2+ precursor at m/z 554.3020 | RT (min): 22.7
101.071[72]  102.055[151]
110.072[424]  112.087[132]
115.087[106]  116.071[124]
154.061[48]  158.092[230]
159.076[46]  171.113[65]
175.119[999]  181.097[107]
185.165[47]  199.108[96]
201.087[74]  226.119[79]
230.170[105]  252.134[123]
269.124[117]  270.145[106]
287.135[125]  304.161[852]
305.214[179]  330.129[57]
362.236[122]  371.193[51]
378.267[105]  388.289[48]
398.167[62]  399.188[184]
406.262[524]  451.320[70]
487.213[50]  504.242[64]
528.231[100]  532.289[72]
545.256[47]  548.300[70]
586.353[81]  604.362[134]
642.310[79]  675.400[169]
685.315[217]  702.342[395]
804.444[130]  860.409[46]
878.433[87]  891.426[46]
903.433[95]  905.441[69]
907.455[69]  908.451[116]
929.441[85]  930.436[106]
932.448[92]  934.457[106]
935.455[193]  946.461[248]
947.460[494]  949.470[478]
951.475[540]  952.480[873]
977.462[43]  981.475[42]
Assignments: 175.12: y(1); 304.16: y(2); 504.24: y(4); 702.34: y(6); 406.26: b(1); 604.36: b(3); 675.40: b(4); 804.44: b(5); 158.09: y(1)-NH3; 287.14: y(2)-NH3; 487.21: y(4)-NH3; 685.32: y(6)-NH3; 586.35: b(3)-H2O; 378.27: a(1); 252.13: int(PTA-H2O); 270.15: int(PTA); 330.13: int(AEE); 399.19: int(PTAE); 528.23: int(PTAEE); 102.06: E immonium; 112.09: R-NH3 immonium; 305.21: whole tag
Assignment: (tmtpro)-TPTAEER
Confidence in the match: almost certain
Modified residues: a TMTpro tag on the N-terminus
Molecular formula: C40[13C]7H79N11[15N]2O17
Theoretical neutral mass: 1106.5892 Da
Precursor mass error: +0.2 ppm
Bonds covered: 5 of 6
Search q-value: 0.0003
Source protein: Alpha-ketoglutarate-dependent dioxygenase FTO (FTO, Q9C0B1)
Residues: 4-10
Neutral mass: 1106.589 Da
Stretches of unproven order: P2-T3

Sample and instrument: Sample: Homo sapiens. Sample conditions: strain: PC3; fraction: 18. Proteins were subjected to digestion with trypsin. The peptide ions were fragmented by HCD; the mass spectrometer was Q Exactive.